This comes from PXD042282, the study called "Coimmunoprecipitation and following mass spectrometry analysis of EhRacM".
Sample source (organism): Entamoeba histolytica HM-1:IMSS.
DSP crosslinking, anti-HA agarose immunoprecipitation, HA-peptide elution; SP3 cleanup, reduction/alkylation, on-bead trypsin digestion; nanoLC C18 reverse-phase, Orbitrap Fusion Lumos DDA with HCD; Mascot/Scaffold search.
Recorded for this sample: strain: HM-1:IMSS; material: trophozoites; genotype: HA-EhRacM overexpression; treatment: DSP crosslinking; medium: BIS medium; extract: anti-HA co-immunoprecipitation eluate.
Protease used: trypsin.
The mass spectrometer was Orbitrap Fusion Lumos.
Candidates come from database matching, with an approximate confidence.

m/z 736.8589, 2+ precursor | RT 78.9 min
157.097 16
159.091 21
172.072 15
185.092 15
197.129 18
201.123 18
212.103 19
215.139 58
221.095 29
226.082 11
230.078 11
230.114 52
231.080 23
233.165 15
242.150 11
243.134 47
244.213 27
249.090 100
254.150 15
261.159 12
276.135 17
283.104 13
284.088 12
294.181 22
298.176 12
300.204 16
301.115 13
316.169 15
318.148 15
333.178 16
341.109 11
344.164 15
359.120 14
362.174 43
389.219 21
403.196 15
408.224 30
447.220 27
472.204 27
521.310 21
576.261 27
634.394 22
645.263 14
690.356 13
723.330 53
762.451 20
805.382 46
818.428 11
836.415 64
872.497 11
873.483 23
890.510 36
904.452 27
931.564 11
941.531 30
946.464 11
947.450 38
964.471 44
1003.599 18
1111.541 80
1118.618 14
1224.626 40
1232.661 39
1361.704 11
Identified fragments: 333.178 (y(3) +GEK) | 447.220 (y(4) +N) | 576.261 (y(5) +E) | 723.330 (y(6) +F) | 836.415 (y(7) +L) | 964.471 (y(8) +Q) | 1111.541 (y(9) +F) | 1224.626 (y(10) +L) | 249.090 (b(2) +M[Oxidation]T) | 362.174 (b(3) +L) | 946.464 (y(8)-18) | 947.450 (y(8)-17) | 185.092 (b(2)-64) | 231.080 (b(2)-18) | 298.176 (b(3)-64) | 344.164 (b(3)-18) | 221.095 (a(2)) | 283.104 (int(ENG-18)) | 301.115 (int(ENG)) | 389.219 (int(LFQ))
Top hit: M[Oxidation]TLFQLFENGEK
Match confidence: 99%
Mods: oxidation on M1; Monoisotopic mass: 1471.7017 Da; Matched intensity: 42%; Cleavages seen: 8 of 11; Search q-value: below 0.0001; Residues the ladder does not order: M1-T2, G10-K12